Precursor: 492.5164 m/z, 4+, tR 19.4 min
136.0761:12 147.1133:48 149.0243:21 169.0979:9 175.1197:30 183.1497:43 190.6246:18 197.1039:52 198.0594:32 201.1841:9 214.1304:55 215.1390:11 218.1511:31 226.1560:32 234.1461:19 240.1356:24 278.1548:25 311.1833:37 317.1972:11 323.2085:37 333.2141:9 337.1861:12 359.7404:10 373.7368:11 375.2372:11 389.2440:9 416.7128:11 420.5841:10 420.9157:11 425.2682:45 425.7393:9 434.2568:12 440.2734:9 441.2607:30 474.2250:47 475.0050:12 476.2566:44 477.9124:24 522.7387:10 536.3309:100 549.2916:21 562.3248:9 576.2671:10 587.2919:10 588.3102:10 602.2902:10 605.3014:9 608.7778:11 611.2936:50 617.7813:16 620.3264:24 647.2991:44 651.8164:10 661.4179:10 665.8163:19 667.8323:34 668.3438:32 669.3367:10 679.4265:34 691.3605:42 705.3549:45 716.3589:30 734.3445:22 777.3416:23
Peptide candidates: {"GRPPKPLGGGTSKEEPTMK": "very strong"}
Mods: none | Mass error: +3.0 ppm | Intensity explained: 40% | Bonds covered: 10 of 18 | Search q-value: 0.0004 | Taxon: Mus musculus
Annotation: {"b5": 536.33, "b2": 214.13, "b2-NH3": 197.10, "y12 2+": 611.29, "y1": 147.11, "y4": 476.26, "PPK internal": 323.21, "b3": 311.18, "y13 2+": 667.83, "y14 2+": 716.36, "y2": 278.15, "y14 3+": 477.91, "y6": 734.34, "b6 2+": 317.20, "b7 2+": 373.74, "y5-H2O": 587.29, "y12-H2O 2+": 602.29, "y5": 605.30}

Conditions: Taxon: Mus musculus. Conditions of this sample: strain: C2C12; material: myoblast cell protein extract; treatment: biotinylated lnc-GD2H RNA pulldown; extract: streptavidin RNA pulldown, excised gel band. The peptides result from digestion with trypsin. The peptides were measured on Q Exactive.